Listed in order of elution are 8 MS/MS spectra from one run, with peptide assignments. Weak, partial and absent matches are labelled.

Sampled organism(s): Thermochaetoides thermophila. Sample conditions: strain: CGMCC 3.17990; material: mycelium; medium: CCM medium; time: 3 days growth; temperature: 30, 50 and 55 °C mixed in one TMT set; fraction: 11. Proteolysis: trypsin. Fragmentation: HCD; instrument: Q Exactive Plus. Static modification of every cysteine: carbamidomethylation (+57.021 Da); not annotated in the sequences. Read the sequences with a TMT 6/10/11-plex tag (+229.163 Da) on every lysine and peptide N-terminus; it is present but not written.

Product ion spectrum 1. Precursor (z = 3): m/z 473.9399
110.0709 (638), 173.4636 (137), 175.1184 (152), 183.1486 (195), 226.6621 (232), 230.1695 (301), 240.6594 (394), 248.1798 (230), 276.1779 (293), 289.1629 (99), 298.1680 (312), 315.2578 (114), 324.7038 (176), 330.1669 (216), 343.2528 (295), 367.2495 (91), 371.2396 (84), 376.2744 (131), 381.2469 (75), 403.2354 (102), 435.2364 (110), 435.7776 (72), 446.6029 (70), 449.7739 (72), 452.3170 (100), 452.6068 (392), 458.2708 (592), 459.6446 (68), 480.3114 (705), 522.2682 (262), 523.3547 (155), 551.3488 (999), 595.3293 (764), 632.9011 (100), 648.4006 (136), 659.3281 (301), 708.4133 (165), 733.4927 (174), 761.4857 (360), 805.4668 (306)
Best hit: LHAPIHSIM(+15.99)R
Conf.: 99%
PTMs: oxidation on M9; Calculated monoisotopic mass: 1418.8019 Da; Mass error: -2.9 ppm; Taxon: Chaetomium thermophilum; Residues whose order the peaks leave open: I8-M9
Labelled peaks: [(175.1184, "y1"), (435.2364, "y3"), (522.2682, "y4"), (659.3281, "y5"), (330.1669, "y5++"), (343.2528, "b1"), (480.3114, "b2"), (240.6594, "b2++"), (551.3488, "b3"), (276.1779, "b3++"), (648.4006, "b4"), (324.7038, "b4++"), (761.4857, "b5"), (381.2469, "b5++"), (449.7739, "b6++"), (371.2396, "y3-CH4SO"), (458.2708, "y4-CH4SO"), (595.3293, "y5-CH4SO"), (298.1680, "y5-CH4SO++"), (708.4133, "y6-CH4SO"), (805.4668, "y7-CH4SO"), (315.2578, "a1"), (452.3170, "a2"), (523.3547, "a3"), (733.4927, "a5"), (452.6068, "p-CH4SO+++"), (110.0709, "Imm-H"), (230.1695, "cleaved tag")]

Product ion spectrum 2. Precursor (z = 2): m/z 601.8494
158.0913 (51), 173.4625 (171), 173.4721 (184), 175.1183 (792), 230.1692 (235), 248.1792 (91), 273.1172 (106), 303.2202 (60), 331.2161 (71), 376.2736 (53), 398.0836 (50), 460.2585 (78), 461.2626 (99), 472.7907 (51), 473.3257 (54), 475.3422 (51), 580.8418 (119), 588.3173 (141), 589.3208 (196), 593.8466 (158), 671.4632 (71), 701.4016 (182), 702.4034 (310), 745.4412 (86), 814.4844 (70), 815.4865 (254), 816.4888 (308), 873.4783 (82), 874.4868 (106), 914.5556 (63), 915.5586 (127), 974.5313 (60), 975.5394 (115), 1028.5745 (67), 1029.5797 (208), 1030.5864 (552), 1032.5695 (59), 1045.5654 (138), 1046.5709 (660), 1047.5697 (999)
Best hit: TEQLLVDR
Conf.: 90%
PTMs: only the fixed ones; Calculated monoisotopic mass: 1201.6869 Da; Mass error: -2.2 ppm; Taxon: Chaetomium thermophilum; Residues whose order the peaks leave open: V6-D7
Labelled peaks: [(175.1183, "y1"), (331.2161, "b1"), (460.2585, "b2"), (588.3173, "b3"), (701.4016, "b4"), (814.4844, "b5"), (1028.5745, "b7"), (158.0913, "y1-NH3"), (273.1172, "y2-NH3"), (303.2202, "a1"), (230.1692, "cleaved tag")]

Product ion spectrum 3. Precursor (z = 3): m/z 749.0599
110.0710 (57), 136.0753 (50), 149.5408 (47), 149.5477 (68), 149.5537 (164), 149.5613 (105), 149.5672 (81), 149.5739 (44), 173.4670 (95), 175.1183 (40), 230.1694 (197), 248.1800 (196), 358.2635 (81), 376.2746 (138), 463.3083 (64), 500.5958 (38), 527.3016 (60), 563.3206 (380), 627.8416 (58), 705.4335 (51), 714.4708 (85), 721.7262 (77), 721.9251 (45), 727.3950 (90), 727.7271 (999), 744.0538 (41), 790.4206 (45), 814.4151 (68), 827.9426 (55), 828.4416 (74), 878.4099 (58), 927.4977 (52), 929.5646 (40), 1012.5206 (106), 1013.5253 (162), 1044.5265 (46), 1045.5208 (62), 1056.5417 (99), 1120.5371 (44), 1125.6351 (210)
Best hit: no reliable match

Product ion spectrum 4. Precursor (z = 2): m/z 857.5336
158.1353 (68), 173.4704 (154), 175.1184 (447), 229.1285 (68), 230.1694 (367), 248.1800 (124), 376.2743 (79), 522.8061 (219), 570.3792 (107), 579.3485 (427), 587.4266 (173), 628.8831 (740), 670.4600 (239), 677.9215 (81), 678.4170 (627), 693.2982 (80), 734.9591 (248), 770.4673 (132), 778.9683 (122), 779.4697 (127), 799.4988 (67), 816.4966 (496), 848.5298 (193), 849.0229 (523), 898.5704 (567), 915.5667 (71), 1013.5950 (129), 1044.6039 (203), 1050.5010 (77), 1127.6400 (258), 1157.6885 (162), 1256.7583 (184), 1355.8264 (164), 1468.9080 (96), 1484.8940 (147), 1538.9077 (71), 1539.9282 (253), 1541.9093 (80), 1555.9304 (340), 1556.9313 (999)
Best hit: KNDVELVVLAR
Conf.: 99%
PTMs: only the fixed ones; Calculated monoisotopic mass: 1713.0554 Da; Mass error: -1.6 ppm; Taxon: Chaetomium thermophilum; Residues whose order the peaks leave open: none
Labelled peaks: [(175.1184, "y1"), (670.4600, "y6"), (799.4988, "y7"), (898.5704, "y8"), (1013.5950, "y9"), (1127.6400, "y10"), (587.4266, "b1"), (816.4966, "b3"), (915.5667, "b4"), (1044.6039, "b5"), (522.8061, "b5++"), (1157.6885, "b6"), (579.3485, "b6++"), (1256.7583, "b7"), (628.8831, "b7++"), (1355.8264, "b8"), (678.4170, "b8++"), (1468.9080, "b9"), (734.9591, "b9++"), (229.1285, "y2-NH3"), (848.5298, "p-H2O++"), (849.0229, "p-NH3++"), (230.1694, "cleaved tag")]

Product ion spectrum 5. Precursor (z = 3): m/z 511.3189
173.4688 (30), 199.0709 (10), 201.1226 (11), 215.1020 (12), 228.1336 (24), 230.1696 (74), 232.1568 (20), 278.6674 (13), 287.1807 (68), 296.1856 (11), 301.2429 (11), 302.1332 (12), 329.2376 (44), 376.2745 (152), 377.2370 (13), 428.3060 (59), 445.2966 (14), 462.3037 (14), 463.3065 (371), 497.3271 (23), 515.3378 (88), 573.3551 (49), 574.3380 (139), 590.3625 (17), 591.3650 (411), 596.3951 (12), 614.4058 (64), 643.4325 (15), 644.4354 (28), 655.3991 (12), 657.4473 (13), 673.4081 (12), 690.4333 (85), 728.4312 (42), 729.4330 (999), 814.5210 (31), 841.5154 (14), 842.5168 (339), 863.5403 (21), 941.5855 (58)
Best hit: VVSVDIVQSK
Conf.: 99%
PTMs: only the fixed ones; Calculated monoisotopic mass: 1530.9387 Da; Mass error: -2.5 ppm; Taxon: Chaetomium thermophilum; Residues whose order the peaks leave open: none
Labelled peaks: [(376.2745, "y1"), (463.3065, "y2"), (232.1568, "y2++"), (591.3650, "y3"), (296.1856, "y3++"), (690.4333, "y4"), (329.2376, "b1"), (428.3060, "b2"), (515.3378, "b3"), (614.4058, "b4"), (729.4330, "b5"), (842.5168, "b6"), (941.5855, "b7"), (445.2966, "y2-H2O"), (573.3551, "y3-H2O"), (574.3380, "y3-NH3"), (287.1807, "y3-H2O++"), (673.4081, "y4-NH3"), (497.3271, "b3-H2O"), (596.3951, "b4-H2O"), (301.2429, "a1"), (814.5210, "a6"), (215.1020, "VD internal"), (228.1336, "VQ internal"), (302.1332, "SVD internal"), (230.1696, "cleaved tag")]

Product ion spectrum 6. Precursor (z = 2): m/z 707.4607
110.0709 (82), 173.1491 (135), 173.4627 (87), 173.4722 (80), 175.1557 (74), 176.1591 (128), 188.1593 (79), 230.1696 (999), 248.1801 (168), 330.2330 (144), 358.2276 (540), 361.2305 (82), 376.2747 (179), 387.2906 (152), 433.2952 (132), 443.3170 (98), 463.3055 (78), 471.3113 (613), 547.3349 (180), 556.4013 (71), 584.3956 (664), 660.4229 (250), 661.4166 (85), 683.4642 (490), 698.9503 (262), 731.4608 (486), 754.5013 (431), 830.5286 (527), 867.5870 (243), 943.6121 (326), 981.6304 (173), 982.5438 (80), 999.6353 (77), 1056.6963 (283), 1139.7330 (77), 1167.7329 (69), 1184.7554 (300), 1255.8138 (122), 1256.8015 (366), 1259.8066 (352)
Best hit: no confident match

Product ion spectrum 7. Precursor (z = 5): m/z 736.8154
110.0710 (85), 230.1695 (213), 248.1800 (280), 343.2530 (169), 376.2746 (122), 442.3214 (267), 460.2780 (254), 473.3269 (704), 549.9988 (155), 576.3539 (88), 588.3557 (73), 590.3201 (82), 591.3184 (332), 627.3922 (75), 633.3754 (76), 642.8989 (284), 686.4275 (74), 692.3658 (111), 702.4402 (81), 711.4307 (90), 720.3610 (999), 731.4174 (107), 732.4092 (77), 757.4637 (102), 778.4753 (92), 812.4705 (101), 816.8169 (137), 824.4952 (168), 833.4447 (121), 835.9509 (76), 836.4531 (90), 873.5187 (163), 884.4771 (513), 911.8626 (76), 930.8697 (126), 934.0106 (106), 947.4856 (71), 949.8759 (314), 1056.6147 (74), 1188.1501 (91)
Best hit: not identified

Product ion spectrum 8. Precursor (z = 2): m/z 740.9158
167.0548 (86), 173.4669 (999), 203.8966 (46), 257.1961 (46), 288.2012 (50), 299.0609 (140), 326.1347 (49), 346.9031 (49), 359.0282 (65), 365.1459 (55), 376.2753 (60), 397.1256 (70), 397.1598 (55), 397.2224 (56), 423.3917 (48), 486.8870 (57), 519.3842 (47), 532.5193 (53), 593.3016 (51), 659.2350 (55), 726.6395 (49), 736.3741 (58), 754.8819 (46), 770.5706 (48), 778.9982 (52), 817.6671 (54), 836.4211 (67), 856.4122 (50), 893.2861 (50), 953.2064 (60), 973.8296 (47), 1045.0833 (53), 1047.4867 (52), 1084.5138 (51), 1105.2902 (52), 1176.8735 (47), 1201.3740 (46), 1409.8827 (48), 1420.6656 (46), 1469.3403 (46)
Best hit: no peptide assigned